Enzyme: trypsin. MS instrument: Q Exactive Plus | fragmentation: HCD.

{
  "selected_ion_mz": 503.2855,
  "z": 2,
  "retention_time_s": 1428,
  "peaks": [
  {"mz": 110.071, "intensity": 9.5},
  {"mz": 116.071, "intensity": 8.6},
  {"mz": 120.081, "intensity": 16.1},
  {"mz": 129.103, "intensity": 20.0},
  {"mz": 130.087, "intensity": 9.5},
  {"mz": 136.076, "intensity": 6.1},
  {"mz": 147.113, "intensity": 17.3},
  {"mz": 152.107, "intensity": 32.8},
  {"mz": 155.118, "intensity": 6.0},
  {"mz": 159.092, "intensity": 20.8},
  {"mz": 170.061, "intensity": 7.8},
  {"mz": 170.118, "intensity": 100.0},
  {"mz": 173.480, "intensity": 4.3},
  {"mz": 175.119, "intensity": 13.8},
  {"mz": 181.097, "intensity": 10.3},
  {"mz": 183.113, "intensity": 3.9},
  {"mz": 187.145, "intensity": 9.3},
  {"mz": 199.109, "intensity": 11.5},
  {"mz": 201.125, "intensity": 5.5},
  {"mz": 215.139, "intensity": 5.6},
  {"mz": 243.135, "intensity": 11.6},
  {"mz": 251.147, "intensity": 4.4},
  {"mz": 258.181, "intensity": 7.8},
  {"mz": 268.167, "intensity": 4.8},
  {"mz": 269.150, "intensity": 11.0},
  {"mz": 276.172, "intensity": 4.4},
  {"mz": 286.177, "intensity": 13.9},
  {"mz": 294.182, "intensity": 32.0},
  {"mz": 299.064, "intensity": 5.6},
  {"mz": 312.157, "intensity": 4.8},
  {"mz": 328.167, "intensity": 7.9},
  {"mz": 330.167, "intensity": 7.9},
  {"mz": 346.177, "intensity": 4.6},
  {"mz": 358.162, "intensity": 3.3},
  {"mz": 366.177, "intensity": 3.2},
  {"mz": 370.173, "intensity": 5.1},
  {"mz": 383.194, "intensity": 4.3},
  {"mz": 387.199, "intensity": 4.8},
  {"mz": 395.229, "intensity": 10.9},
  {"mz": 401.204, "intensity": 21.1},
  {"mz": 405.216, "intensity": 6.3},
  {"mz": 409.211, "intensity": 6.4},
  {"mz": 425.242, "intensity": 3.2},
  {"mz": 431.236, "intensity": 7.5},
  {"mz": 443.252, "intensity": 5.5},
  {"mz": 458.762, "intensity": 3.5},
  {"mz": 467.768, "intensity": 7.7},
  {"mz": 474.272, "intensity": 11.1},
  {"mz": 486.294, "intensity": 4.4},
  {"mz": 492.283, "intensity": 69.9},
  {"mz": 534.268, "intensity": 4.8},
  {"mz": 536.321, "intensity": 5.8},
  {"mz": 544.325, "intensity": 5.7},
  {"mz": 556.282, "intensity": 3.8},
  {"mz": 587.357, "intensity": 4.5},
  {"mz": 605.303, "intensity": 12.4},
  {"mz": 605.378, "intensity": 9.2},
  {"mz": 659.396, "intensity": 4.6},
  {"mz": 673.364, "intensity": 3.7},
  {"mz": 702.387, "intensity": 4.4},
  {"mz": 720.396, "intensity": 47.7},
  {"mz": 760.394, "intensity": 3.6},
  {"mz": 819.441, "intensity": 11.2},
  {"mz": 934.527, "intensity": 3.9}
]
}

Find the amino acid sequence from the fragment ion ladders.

The precursor ion (m/z 503.2855, charge 2+) has a neutral mass of 1004.556 Da.

For the y series, read from the C-terminus and start from water plus a proton (19.018):
y1 147.113: +128.095 = K
y2 294.182: +147.069 = F
y3 395.229: +101.047 = T
y4 492.283: +97.054 = P
y6 720.396: +228.113 = tentatively D + L/I, or E + V, or M + P, order unknown
y? 934.527: +214.131 = tentatively L/I + T, order unknown
The gap from the last y ion to the whole peptide (MH+) is 71.04, which corresponds to A

b ions read from the N-terminal end; the starting point is a proton (1.007):
b? 286.177: +285.170 = a gap (residues unknown)
b? 401.204: +115.027 = D

Joining the ladders at b 401.204 and y 492.283: 113.08 = L/I

Partial sequence: A[214.131]DLPTFK. L stands for leucine or isoleucine, which have the same mass.

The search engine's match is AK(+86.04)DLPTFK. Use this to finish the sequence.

The gap of 214.131 is K(+86.04), calculated 214.132.
The whole peptide comes to 1004.554 Da, against 1004.556 measured.

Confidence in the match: very likely, 90%
Assignments: 120.081 [imm. F], 129.103 [y(1)-H2O], 130.087 [y(1)-NH3], 147.113 [y(1)], 181.097 [int PT-H2O], 199.109 [int PT], 258.181 [a(2)], 268.167 [b(2)-H2O], 269.150 [b(2)-NH3], 276.172 [y(2)-H2O], 286.177 [b(2)], 294.182 [y(2)], 328.167 [int PTF-H2O], 330.167 [int K(+86.04)D], 346.177 [int PTF], 383.194 [b(3)-H2O], 395.229 [y(3)], 401.204 [b(3)], 443.252 [int K(+86.04)DL], 458.762 [y(7)-H2O(2+)], 467.768 [y(7)(2+)], 474.272 [y(4)-H2O], 492.283 [y(4)], 587.357 [y(5)-H2O], 702.387 [y(6)-H2O], 720.396 [y(6)], 934.527 [y(7)]